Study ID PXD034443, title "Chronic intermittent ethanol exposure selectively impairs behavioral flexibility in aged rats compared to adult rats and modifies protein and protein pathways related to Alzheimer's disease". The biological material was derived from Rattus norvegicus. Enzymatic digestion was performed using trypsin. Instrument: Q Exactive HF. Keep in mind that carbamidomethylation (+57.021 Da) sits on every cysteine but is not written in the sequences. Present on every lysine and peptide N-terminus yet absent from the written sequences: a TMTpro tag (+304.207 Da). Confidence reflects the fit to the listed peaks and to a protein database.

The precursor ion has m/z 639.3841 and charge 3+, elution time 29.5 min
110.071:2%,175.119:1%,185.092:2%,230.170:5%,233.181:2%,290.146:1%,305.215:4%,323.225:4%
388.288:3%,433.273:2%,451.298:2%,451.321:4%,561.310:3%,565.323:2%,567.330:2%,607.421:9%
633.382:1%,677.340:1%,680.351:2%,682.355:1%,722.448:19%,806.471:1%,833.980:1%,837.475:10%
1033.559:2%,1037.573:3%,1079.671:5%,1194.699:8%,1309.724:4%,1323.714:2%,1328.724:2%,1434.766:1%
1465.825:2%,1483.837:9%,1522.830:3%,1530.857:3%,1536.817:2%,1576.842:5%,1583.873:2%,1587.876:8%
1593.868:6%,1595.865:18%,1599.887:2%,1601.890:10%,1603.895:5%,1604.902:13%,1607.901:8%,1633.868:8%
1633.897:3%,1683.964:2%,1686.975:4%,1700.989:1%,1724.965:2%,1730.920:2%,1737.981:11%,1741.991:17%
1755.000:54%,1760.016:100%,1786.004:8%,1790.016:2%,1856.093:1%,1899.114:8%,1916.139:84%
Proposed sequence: QKVDDDRK
Chance of being right: 90%
Next best: none
PTMs: only the fixed ones | Chemical formula: C64[13C]21H145N17[15N]6O25 | Monoisotopic mass: 1915.1309 Da | Precursor mass error: -0.2 ppm | Share of listed intensity explained: 30% | Backbone bonds with an ion: 5 of 7 | Protein: Cullin-3 (Cul3, B5DF89) | Organism: Rattus norvegicus | Order taken from the database: K2-D4
Peak identities: 451.321 is y1, 607.421 is y2, 722.448 is y3, 837.475 is y4, 433.273 is b1, 1079.671 is b4, 1194.699 is b5, 1309.724 is b6, 1465.825 is b7, 1033.559 is y6-H2O, 633.382 is p-H2O+++, 1916.139 is p, 305.215 is tag ion